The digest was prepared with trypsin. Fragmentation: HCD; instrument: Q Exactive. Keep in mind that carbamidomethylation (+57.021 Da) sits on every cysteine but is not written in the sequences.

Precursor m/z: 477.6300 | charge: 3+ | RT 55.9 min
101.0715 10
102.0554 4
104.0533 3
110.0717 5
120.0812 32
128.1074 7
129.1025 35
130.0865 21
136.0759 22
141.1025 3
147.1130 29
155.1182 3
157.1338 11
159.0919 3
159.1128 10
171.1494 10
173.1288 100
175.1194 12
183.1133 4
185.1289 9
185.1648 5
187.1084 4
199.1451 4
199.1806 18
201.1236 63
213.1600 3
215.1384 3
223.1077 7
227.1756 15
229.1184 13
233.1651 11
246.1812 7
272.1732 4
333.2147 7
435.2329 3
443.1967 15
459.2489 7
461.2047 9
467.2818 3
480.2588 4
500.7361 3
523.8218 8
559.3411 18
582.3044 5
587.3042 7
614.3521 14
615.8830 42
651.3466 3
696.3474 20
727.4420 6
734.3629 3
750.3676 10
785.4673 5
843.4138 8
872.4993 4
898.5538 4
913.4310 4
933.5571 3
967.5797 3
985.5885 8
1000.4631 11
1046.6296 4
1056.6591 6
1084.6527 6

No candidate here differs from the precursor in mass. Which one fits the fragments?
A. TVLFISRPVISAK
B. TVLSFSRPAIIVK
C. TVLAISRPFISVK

C

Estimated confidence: firm
Labelled peaks: imm F = 120.08, y1-H2O = 129.10, y1-NH3 = 130.09, y1 = 147.11, int. LA-CO = 157.13, int. SV-CO = 159.11, a2 = 173.13, b2-H2O = 183.11, int. LA = 185.13, int. VL-CO = 185.16, int. SV = 187.11, b2 = 201.12, int. VL = 213.16, y4-NH3(2+) = 215.14, y2 = 246.18, y3 = 333.21, y8(2+) = 467.28, y9(2+) = 523.82, y10(2+) = 559.34, y11(2+) = 615.88, y8 = 933.56, b9-H2O = 967.58, b9 = 985.59, y9 = 1046.63
Probably co-isolated: DLVVSYYQFHR/3 at m/z 476.24, with y1 = 175.12, b2 = 229.12, y3 = 459.25, y4 = 587.30, y5 = 750.37, y6 = 913.43, y7 = 1000.46